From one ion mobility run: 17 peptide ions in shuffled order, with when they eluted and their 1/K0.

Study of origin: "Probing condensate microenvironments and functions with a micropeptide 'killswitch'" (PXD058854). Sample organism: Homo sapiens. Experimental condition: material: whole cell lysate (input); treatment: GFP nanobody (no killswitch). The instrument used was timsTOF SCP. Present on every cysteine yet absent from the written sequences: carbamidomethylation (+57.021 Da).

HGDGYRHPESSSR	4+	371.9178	10.3	0.726
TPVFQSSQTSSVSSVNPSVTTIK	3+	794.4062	35.4	1.038
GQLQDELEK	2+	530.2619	20.4	0.863
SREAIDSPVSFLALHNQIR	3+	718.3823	42.2	0.969
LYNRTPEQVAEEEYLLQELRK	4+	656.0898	41.6	0.890
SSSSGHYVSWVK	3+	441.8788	22.1	0.762
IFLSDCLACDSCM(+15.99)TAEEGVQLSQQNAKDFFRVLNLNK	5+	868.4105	59.9	1.048
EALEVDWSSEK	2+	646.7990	31.4	0.928
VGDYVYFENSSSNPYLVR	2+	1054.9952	41.5	1.218
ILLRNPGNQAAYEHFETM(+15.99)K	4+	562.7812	32.0	0.843
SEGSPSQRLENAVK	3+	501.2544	19.2	0.776
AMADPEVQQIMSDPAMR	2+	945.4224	40.3	1.144
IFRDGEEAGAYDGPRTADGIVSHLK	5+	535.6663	32.6	0.879
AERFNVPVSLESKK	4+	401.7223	28.0	0.715
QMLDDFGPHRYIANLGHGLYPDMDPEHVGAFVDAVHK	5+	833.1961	49.0	1.041
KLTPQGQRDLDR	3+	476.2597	12.1	0.766
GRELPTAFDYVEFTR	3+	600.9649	43.1	0.814